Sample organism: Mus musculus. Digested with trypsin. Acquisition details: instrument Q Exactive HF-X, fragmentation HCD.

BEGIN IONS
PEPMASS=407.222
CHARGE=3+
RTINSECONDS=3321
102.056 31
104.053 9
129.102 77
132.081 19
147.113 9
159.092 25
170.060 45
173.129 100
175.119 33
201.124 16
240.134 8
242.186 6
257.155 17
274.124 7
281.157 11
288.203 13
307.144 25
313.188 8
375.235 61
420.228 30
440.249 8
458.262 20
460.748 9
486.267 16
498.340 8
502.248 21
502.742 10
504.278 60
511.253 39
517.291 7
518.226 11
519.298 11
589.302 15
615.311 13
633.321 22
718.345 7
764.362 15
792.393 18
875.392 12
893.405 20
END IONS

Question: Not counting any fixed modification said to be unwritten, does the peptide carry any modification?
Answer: Yes, modified as follows: carbamidomethylation on C9.

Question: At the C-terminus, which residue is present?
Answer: Lysine, symbol K.

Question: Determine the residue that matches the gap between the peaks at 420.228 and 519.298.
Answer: A difference of 99.070 is observed; it matches valine (V), residue mass 99.068.

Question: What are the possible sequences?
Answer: WLKDGTVLC[+57.0215]K
How sure: firm

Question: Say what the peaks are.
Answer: 147.113 y1; 307.144 y2; 420.228 y3; 519.298 y4; 792.393 y7; 460.748 y8++; 517.291 y9++; 129.102 y1-H2O; 159.092 imm W
Apparently also in the isolation window: SLKEMEESIR, charge 3, m/z 407.88; its peaks: 175.119 y1; 201.124 b2; 288.203 y2; 375.235 y3; 458.262 b4; 504.278 y4; 589.302 b5; 633.321 y5; 718.345 b6; 764.362 y6; 893.405 y7